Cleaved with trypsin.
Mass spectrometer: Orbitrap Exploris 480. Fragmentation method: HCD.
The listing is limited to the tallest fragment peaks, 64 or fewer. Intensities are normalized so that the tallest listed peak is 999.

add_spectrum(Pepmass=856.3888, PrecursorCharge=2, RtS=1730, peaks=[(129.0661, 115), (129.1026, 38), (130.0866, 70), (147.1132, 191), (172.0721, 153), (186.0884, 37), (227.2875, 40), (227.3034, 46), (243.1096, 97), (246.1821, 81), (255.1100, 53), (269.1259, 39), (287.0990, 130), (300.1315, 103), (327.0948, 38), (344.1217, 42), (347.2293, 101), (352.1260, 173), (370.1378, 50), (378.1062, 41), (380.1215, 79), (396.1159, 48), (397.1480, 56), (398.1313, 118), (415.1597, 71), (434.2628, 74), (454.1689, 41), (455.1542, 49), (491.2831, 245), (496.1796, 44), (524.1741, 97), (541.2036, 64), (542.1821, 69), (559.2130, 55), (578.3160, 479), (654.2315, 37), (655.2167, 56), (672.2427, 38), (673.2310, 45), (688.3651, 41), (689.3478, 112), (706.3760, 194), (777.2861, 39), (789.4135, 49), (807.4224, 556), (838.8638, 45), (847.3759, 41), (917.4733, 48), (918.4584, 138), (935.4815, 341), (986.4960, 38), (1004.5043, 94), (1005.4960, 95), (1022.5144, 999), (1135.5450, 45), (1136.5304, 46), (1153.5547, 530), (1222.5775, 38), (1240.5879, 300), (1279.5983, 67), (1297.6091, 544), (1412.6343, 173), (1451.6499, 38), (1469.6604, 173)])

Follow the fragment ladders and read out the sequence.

Taking the precursor at m/z 856.3888 with its charge of 2+, we get a neutral mass of 1710.763 Da.

The y ions, taken from the C-terminus, build up from water plus a proton (19.018):
y1 147.1132: +128.0954 = K
y2 246.1821: +99.0689 = V
y3 347.2293: +101.0472 = T
y4 434.2628: +87.0335 = S
y5 491.2831: +57.0203 = G
y6 578.3160: +87.0329 = S
y7 706.3760: +128.0600 = Q
y8 807.4224: +101.0464 = T
y9 935.4815: +128.0591 = Q
y10 1022.5144: +87.0329 = S
y11 1153.5547: +131.0403 = M
y12 1240.5879: +87.0332 = S
y13 1297.6091: +57.0212 = G
y14 1412.6343: +115.0252 = D
y15 1469.6604: +57.0261 = G
What remains between the final y ion and the whole peptide (MH+)? 242.11 = possibly E + L/I, or N + Q (order not shown)

The b series is read from the N-terminus and starts from a proton (1.007):
b ion 129.0661: +128.0588 = possibly Q, or A + G (order not shown)
b ion 243.1096: +114.0435 = N
b ion 300.1315: +57.0219 = G
b ion 415.1597: +115.0282 = D
b ion 559.2130: +144.0533 = possibly G + S (order not shown)
b ion 777.2861: +218.0731 = possibly A + M(+15.99), or M + S (order not shown)

Putting the steps together: {128.0588}NGDGSMSQTQSGSTVK. This is not a full sequence.

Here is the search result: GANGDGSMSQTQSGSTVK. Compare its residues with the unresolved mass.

The gap of 128.0588 is GA, calculated 128.059.
Total: 1710.748 Da calculated, 1710.763 Da from the precursor.

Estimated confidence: 0.90
Assigned peaks:
- 1022.5144: y10
- 807.4224: y8
- 1297.6091: y13
- 1153.5547: y11
- 578.3160: y6
- 935.4815: y9
- 1240.5879: y12
- 491.2831: y5
- 706.3760: y7
- 147.1132: y1
- 1412.6343: y14
- 1469.6604: y15
- 172.0721: internal-NG
- 918.4584: y9-17
- 287.0990: internal-NGD
- 398.1313: b5-17
- 129.0661: b2
- 689.3478: y7-17
- 300.1315: b4
- 347.2293: y3
- 243.1096: b3
- 1005.4960: y10-17
- 1004.5043: y10-18
- 246.1821: y2
- 434.2628: y4
- 415.1597: b5
- 130.0866: y1-17
- 542.1821: b7-17
- 1279.5983: y13-18
- 541.2036: b7-18
- 397.1480: b5-18
- 559.2130: b7
- 455.1542: b6-17
- 789.4135: y8-18
- 917.4733: y9-18
- 1136.5304: y11-17
- 673.2310: b8-17
- 1135.5450: y11-18
- 344.1217: internal-NGDG
- 454.1689: b6-18
- 847.3759: precursor-18^2+
- 688.3651: y7-18
- 777.2861: b9
- 672.2427: b8-18
- 129.1026: y1-18
- 1451.6499: y15-18
- 1222.5775: y12-18
- 186.0884: internal-AN